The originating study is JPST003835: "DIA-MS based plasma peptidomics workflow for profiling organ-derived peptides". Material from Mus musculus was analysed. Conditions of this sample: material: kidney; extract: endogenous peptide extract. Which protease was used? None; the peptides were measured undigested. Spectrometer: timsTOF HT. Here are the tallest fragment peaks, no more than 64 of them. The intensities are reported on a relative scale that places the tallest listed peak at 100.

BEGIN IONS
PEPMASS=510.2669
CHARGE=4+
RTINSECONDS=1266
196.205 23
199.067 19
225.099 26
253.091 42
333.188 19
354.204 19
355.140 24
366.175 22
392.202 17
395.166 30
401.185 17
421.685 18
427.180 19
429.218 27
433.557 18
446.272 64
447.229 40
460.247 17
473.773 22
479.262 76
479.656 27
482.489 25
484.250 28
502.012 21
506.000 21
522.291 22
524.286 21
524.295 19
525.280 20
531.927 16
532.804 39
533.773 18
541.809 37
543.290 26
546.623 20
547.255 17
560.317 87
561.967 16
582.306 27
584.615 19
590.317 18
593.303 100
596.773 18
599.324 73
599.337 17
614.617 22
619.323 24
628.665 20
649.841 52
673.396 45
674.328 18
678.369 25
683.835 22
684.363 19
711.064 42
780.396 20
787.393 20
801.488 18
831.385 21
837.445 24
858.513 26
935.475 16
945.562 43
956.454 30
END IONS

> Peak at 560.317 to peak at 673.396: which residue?
Measured gap 113.079 versus residue mass 113.084: a match to leucine or isoleucine (L/I).

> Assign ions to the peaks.
y4 = 446.272; y5 +N = 560.317; y6 +I = 673.396; y7 +K = 801.488; y8 +G = 858.513; y9 +S = 945.562; y10^2+ +H = 541.809; y11^2+ +D = 599.324; y12^2+ +T = 649.841; y12^3+ = 433.557; y14^2+ +NF = 780.396; b3 +HVE = 366.175; b4 +L = 479.262; b5 +N = 593.303; b8 +FTD = 956.454; b9^2+ +H = 547.255; y5-NH3 = 543.290; y10-H2O^2+ = 532.804; y11-H2O^2+ = 590.317; b12-H2O^2+ = 674.328; int HS = 225.099; int DH = 253.091; int NGTR = 429.218

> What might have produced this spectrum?
  HVELNFTDHSGKINGTRL	99%

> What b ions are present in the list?
b3, b4, b5, b8 and b9.

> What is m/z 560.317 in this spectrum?
The m/z 560.317 peak is y5, meaning the last 5 residues (NGTRL), charge 1+.